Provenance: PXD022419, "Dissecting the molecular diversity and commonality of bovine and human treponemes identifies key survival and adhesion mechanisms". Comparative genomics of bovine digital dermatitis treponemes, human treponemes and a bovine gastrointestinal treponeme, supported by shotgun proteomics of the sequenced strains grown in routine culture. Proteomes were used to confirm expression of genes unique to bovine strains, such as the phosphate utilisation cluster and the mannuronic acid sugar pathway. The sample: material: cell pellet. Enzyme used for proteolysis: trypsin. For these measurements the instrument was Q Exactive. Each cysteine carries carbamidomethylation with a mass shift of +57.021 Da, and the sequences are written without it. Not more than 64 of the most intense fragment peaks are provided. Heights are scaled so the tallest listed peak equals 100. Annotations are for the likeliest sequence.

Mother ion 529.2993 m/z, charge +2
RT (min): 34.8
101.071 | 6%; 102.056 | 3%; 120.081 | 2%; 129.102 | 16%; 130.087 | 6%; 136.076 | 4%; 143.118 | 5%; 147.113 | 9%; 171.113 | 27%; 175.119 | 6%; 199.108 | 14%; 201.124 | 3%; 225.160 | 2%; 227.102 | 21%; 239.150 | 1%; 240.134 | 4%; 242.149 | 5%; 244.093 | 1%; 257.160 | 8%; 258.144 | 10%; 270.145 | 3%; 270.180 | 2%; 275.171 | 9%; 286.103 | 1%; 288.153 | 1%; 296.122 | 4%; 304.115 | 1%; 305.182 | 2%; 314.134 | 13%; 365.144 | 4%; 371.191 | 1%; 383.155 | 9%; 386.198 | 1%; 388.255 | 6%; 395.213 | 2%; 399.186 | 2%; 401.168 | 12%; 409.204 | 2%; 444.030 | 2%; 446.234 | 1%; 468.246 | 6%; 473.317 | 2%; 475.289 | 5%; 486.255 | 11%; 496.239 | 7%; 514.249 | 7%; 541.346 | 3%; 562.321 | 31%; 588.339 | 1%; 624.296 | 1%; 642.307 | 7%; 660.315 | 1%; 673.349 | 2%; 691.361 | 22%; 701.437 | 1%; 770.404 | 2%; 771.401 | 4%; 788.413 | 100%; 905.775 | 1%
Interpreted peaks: 147.113 is y1 +K | 275.171 is y2 +Q | 388.255 is y3 +L | 475.289 is y4 +S | 562.321 is y5 +S | 691.361 is y6 +E | 788.413 is y7 +P | 171.113 is b2 +LG | 270.180 is b3 +V | 129.102 is y1-H2O | 130.087 is y1-NH3 | 257.160 is y2-H2O | 258.144 is y2-NH3 | 673.349 is y6-H2O | 770.404 is y7-H2O | 386.198 is y7-NH3²⁺ | 143.118 is a2 | 199.108 is internal PE-CO | 201.124 is internal SL | 227.102 is internal PE | 242.149 is internal LQ | 270.145 is internal SSL-H2O | 286.103 is internal ESS-H2O | 288.153 is internal SSL | 296.122 is internal PES-H2O | 304.115 is internal ESS | 314.134 is internal PES | 401.168 is internal PESS | 514.249 is internal PESSL | 642.307 is internal PESSLQ | 101.071 is immonium Q | 102.056 is immonium E
Ranking:
1. LGVPESSLQK: 99%
Mods: none
Molecular formula: C46H80N12O16
Calculated mass: 1056.5815 Da
Precursor error: +2.4 ppm
Intensity explained: 81%
Bond coverage: 8 of 9
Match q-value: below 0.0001